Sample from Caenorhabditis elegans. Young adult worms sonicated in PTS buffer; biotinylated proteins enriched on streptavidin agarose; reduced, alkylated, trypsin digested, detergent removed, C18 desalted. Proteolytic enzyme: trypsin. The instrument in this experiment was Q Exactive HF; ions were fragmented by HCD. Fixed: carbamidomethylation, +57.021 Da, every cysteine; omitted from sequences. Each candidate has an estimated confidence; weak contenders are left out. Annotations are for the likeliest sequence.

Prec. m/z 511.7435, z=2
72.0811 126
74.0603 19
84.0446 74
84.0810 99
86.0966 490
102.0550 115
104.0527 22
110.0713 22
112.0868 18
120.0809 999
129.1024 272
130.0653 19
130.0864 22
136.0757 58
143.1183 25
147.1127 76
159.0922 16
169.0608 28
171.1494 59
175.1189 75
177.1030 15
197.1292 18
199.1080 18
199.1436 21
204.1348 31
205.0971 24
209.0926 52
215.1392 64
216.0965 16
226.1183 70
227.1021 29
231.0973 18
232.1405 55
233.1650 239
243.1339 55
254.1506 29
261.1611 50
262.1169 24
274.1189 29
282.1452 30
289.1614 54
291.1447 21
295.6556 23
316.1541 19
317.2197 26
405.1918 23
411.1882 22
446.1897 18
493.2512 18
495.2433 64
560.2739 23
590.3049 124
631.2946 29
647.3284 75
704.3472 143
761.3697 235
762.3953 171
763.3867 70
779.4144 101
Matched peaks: 175.1189 is y1 +R, 232.1405 is y2 +G, 289.1614 is y3 +G, 493.2512 is y5 +GF, 590.3049 is y6 +P, 295.6556 is y6²⁺, 647.3284 is y7 +G, 704.3472 is y8 +G, 761.3697 is y9 +G, 262.1169 is b3 +GGF, 112.0868 is immonium R-NH3, 120.0809 is immonium F
Suggested sequence: GGFGGGPGFGGR (confidence 0.99)
Mods: none; Molecular formula: C45H63N15O13; Monoisotopic mass: 1021.4730 Da; Intensity explained: 39%; Cleavages seen: 8 of 11; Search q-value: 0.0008; Protein: FIP (Fungus-Induced Protein) Related (fipr-21, Q20277); Position in protein: 86-97; Observed mass: 1021.472 Da; Order taken from the database: G1-F3, G8-F9